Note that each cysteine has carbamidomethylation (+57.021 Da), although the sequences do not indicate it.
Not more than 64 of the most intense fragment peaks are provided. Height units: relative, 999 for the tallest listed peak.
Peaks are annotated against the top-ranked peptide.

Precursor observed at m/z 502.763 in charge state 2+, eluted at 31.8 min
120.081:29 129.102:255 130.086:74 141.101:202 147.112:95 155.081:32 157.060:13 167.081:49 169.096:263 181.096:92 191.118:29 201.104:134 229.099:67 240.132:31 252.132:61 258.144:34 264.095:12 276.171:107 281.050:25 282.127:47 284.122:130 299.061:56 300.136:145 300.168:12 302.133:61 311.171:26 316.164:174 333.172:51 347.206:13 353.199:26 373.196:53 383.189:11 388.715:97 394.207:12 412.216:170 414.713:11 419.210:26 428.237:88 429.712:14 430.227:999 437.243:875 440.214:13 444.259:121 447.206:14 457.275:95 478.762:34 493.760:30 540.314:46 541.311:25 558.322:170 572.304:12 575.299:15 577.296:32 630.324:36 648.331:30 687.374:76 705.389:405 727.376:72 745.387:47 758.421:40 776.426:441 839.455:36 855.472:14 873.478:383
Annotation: 147.11 = y1 +K; 333.17 = y3 +GE; 430.23 = y4 +P; 558.32 = y5 +K; 705.39 = y6 +F; 353.20 = y6++; 776.43 = y7 +A; 388.72 = y7++; 873.48 = y8 +P; 437.24 = y8++; 229.10 = b2 +MP; 300.14 = b3 +A; 447.21 = b4 +F; 575.30 = b5 +K; 429.71 = b8++ +PGE; 129.10 = y1-H2O; 130.09 = y1-NH3; 258.14 = y2-H2O; 412.22 = y4-H2O; 540.31 = y5-H2O; 687.37 = y6-H2O; 758.42 = y7-H2O; 855.47 = y8-H2O; 428.24 = y8-H2O++; 282.13 = b3-H2O; 201.10 = a2; 419.21 = a4; 493.76 = p-H2O++; 141.10 = PA-CO internal; 155.08 = PG internal; 169.10 = PA internal; 276.17 = FK internal; 284.12 = PGE internal; 316.16 = PAF internal; 347.21 = AFK internal; 444.26 = PAFK internal; 541.31 = PAFKP internal; 120.08 = imm. F
Candidate: MPAFKPGEK - firm
Elemental formula: C46H73N11O12S
Monoisotopic mass: 1003.5161 Da
Bond coverage: 7 of 8
From protein: Anamorsin (CIAPIN1, Q6FI81)
Protein positions: 293-301
Taxon: Homo sapiens
Measured neutral mass: 1003.511 Da
Order not fixed by the main ion series: G7-E8

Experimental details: Source organism: Homo sapiens. The data were collected using HCD fragmentation.